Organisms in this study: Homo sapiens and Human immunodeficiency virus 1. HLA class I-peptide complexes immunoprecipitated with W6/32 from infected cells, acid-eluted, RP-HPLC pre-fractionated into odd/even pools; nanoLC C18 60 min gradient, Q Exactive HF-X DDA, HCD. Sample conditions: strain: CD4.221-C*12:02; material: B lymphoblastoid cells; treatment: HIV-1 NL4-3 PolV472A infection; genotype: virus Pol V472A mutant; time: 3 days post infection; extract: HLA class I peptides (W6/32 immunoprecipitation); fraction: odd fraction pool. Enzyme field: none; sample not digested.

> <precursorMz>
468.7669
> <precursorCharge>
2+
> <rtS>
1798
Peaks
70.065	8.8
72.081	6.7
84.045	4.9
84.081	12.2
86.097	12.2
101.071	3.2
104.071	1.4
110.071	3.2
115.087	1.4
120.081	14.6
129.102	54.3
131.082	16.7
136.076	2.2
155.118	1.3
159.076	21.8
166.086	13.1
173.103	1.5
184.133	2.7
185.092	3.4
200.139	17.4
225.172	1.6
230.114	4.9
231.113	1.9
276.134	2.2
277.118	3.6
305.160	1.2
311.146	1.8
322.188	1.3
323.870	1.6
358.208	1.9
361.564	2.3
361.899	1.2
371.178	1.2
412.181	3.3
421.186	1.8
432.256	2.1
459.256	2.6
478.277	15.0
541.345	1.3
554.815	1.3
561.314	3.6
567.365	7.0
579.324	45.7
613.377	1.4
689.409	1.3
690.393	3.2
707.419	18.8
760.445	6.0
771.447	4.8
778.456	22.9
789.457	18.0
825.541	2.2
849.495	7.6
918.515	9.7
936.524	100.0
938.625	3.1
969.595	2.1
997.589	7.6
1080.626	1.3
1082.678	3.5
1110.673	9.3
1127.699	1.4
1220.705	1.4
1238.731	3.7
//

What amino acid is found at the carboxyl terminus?
Phenylalanine (F)

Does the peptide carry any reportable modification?
No modifications to list.

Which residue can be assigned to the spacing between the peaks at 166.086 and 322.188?
The distance between the peaks is 156.102, which fits the residue mass of arginine (R), 156.101.

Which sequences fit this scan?
* SAAKTGVRF (confidence 99%)

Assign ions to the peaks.
precursor 936.524, y5 579.324, y7 778.456, b2 159.076, y6 707.419, a2 131.082, y4 478.277, imm. F 120.081, y1 166.086, imm. K-NH3 84.081, y8 849.495, imm. V 72.081, y7-H2O 760.445, b3 230.114, b8 771.447, y5-H2O 561.314, y6-NH3 690.393, b5 459.256, b4 358.208, y2 322.188, y6-H2O 689.409, y2-NH3 305.160

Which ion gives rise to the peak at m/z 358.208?
The peak at m/z 358.208 belongs to b4, i.e. the first 4 residues (SAAK), charge 1+.

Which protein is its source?
Nucleolar and spindle-associated protein 1 (NUSAP1, Q9BXS6, Homo sapiens), residues 276 to 284.

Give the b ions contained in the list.
b2, b3, b4, b5 and b8.

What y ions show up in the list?
y1, y2, y4, y5, y6, y7 and y8.